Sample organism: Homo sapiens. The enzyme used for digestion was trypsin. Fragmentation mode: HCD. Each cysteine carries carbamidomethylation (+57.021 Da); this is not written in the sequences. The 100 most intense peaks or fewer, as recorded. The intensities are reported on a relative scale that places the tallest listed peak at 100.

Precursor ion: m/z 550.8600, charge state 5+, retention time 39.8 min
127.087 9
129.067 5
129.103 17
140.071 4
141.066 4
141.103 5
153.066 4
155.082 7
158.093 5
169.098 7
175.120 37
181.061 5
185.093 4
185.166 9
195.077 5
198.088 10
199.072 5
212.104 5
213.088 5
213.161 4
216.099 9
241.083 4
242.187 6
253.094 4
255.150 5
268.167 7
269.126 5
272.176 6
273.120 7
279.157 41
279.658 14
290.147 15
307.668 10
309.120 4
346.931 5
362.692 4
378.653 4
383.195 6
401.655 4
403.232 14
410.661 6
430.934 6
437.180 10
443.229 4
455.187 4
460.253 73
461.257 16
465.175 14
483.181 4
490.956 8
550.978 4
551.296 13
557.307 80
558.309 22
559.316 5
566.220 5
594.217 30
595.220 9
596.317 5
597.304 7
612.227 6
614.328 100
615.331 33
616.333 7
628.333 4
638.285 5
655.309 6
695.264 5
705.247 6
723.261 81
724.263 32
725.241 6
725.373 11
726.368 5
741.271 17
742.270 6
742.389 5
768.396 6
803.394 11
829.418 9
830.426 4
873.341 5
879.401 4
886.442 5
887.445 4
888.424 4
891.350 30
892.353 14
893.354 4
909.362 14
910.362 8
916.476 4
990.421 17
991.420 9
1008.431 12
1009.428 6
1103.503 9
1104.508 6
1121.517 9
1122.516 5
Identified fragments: y1 +R = 175.120, y2 +D = 290.147, y3 +L = 403.232, y4 +G = 460.253, y5 +P = 557.307, y5²⁺ = 279.157, y6 +G = 614.328, y6²⁺ = 307.668, y7 +Q = 742.389, y8 +S = 829.418, b4 = 483.181, b5 +E = 612.227, b6 +E = 741.271, b8 +PA = 909.362, b8²⁺ = 455.187, b9 +V = 1008.431, b10 +L = 1121.517, y1-NH3 = 158.093, y2-NH3 = 273.120, y4-NH3 = 443.229, y6-H2O = 596.317, y6-NH3 = 597.304, y7-H2O²⁺ = 362.692, b2-H2O = 213.088, b4-H2O = 465.175, b5-H2O = 594.217, b6-H2O = 723.261, b7-H2O²⁺ = 410.661, b8-H2O = 891.350, b9-H2O = 990.421, b10-H2O = 1103.503, GP-CO internal = 127.087, PA-CO internal = 141.103, GP internal = 155.082, PA internal = 169.098, VL-CO internal = 185.166, QS-H2O internal = 198.088, GPG internal = 212.104, VL internal = 213.161, QS internal = 216.099, LK internal = 242.187, DH internal = 253.094, PAV internal = 268.167, PGLD internal = 383.195, y5²⁺ M+1 = 279.658, y4 M+1 = 461.257, y5 M+1 = 558.309, y5 M+2 = 559.316, b5-H2O M+1 = 595.220, y6 M+1 = 615.331, y6 M+2 = 616.333, b6-H2O M+1 = 724.263, b6 M+1 = 742.270, y8 M+1 = 830.426, b8-H2O M+1 = 892.353, b8-H2O M+2 = 893.354, b8 M+1 = 910.362, b9-H2O M+1 = 991.420, b9 M+1 = 1009.428, b10-H2O M+1 = 1104.508, b10 M+1 = 1122.516
Proposed sequence: ETDHEEPAVLKEEQGTQSQGPGLDR
How sure: 0.90
Mods: none
Molecular formula: C113H180N34O46
Share of listed intensity explained: 81%
Backbone bonds with an ion: 14 of 24
Neutral mass: 2749.264 Da